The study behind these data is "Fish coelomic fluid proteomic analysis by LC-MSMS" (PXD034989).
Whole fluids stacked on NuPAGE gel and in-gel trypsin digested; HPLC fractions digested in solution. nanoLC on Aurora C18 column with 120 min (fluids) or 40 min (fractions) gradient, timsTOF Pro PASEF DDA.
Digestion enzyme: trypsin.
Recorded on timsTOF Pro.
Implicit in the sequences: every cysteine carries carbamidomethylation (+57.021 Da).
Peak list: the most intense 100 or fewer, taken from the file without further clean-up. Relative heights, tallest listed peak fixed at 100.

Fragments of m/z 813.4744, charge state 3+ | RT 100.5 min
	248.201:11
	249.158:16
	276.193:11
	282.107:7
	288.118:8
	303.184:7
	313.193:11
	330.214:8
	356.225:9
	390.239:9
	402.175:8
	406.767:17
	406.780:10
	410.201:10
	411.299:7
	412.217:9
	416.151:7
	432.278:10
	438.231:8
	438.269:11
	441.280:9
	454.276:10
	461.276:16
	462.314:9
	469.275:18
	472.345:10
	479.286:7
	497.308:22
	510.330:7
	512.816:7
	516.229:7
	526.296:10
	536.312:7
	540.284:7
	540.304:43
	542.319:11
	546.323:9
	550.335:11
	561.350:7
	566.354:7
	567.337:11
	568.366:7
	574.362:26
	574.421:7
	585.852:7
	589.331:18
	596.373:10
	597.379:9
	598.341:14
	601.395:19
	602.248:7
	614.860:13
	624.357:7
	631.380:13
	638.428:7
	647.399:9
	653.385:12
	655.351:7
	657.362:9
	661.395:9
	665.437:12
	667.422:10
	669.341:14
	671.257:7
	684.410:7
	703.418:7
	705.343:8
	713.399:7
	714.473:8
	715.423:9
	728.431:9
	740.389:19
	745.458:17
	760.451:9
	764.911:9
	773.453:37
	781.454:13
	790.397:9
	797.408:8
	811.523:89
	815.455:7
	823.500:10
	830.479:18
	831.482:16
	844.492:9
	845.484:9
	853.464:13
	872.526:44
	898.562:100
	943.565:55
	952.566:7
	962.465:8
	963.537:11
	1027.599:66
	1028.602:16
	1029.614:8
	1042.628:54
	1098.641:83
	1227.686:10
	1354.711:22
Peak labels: 249.16 [a2], 288.12 [internal-AES], 390.24 [b3], 411.30 [internal-ILLA], 472.35 [y4], 566.35 [internal-PIEII], 574.36 [b5], 601.40 [y5], 661.40 [y13-H2O++], 684.41 [b6-H2O], 714.47 [y6], 745.46 [a7], 773.45 [b7], 811.52 [y7], 872.53 [b8], 898.56 [y8], 943.57 [b9], 1027.60 [y9], 1028.60 [y9 iso1], 1029.61 [y9 iso2], 1042.63 [b10], 1098.64 [y10], 1227.69 [b13]
Proposed sequence: YILLAQAVAVGAGIAESPIEIIVK
Est. probability: 90%
Close rivals: none in contention
Monoisotopic mass: 2437.4196 Da
Error: -7.5 ppm
Backbone bonds with an ion: 14 of 23
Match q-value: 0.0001
Protein match: Cadherin-1 (LOC115167390, A0A674EMI0)
Location: 234-257